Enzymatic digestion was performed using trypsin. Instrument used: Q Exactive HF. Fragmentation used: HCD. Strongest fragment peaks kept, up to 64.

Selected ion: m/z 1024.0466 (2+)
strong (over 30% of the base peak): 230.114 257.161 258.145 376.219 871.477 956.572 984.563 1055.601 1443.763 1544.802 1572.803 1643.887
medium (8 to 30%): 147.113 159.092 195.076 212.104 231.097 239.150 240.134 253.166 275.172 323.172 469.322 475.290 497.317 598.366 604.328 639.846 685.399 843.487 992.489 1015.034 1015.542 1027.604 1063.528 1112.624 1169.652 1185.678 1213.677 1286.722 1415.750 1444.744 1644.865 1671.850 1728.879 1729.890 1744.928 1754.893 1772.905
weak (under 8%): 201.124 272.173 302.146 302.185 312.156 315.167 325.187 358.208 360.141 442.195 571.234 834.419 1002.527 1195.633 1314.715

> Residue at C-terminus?
Residue: lysine (K).

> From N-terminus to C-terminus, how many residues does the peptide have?
The peptide is 19 residues long.

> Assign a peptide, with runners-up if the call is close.
LRGAVTSWIAGTTEEVTQK (prob. 0.99)

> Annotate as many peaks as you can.
147.113 y1, 275.172 y2, 376.219 y3, 475.290 y4, 604.328 y5, 834.419 y7, 992.489 y9, 1063.528 y10, 497.317 b5, 598.366 b6, 685.399 b7, 871.477 b8, 984.563 b9, 1055.601 b10, 1112.624 b11, 1213.677 b12, 1314.715 b13, 1443.763 b14, 1572.803 b15, 1772.905 b17, 257.161 y2-H2O, 258.145 y2-NH3, 358.208 y3-H2O, 253.166 b2-NH3, 1754.893 b17-H2O, 469.322 a5, 843.487 a8, 956.572 a9, 1027.604 a10, 1185.678 a12, 1286.722 a13, 1544.802 a15, 1744.928 a17, 1015.034 precursor-H2O++, 1015.542 precursor-NH3++, 201.124 internal VT, 212.104 internal TQ-H2O, 230.114 internal TQ, 231.097 internal TE, 360.141 internal TEE, 159.092 imm(W)

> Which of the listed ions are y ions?
y1, y2, y3, y4, y5, y7, y9 and y10.

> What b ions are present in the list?
b5, b6, b7, b8, b9, b10, b11, b12, b13, b14, b15 and b17.